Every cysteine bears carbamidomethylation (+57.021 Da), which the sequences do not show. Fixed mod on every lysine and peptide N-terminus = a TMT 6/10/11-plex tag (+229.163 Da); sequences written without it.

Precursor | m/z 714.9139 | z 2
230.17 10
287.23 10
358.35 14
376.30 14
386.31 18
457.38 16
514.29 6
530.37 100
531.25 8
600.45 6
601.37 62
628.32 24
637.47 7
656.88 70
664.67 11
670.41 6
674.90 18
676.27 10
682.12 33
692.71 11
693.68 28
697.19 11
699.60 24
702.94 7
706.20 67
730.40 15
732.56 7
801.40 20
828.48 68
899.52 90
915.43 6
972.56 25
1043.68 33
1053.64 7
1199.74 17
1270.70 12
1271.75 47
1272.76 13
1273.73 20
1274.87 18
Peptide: GVAGNAEAPGK
Certainty: 99%
Theoretical neutral mass: 1427.8138 Da | Precursor mass error: -0.4 ppm | Share of listed intensity explained: 62% | Bond coverage: 9 of 10 | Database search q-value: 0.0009 | Protein: Protein Jumonji (Jarid2, Q62315) | Order taken from the database: P9-G10
Fragment annotation:
230.17 10 none
287.23 10 b1+
358.35 14 a2+ or y1-H2O+
376.30 14 y1+
386.31 18 b2+
457.38 16 b3+
514.29 6 b4+
530.37 100 y3+
531.25 8 y3+ iso1
600.45 6 a5+
601.37 62 y4+
628.32 24 b5+
637.47 7 none
656.88 70 none
664.67 11 none
670.41 6 none
674.90 18 none
676.27 10 none
682.12 33 none
692.71 11 none
693.68 28 none
697.19 11 none
699.60 24 none
702.94 7 none
706.20 67 precursor-H2O++
730.40 15 y5+
732.56 7 none
801.40 20 y6+
828.48 68 b7+
899.52 90 b8+
915.43 6 y7+
972.56 25 y8+
1043.68 33 y9+
1053.64 7 b10+
1199.74 17 none
1270.70 12 none
1271.75 47 none
1272.76 13 none
1273.73 20 none
1274.87 18 none

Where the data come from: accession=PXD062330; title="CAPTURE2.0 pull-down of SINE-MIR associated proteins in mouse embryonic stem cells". Source species: Mus musculus. Recorded for this sample: strain: embryonic stem cells; material: cells; extract: CAPTURE2.0 biotin pull-down (biotinylated dCas9 with MIR-targeting sgRNAs). The digesting enzyme was trypsin. Mass spectrometer Orbitrap Eclipse, fragmentation CID. Fragment masses are of low resolution, good to about 0.5 m/z.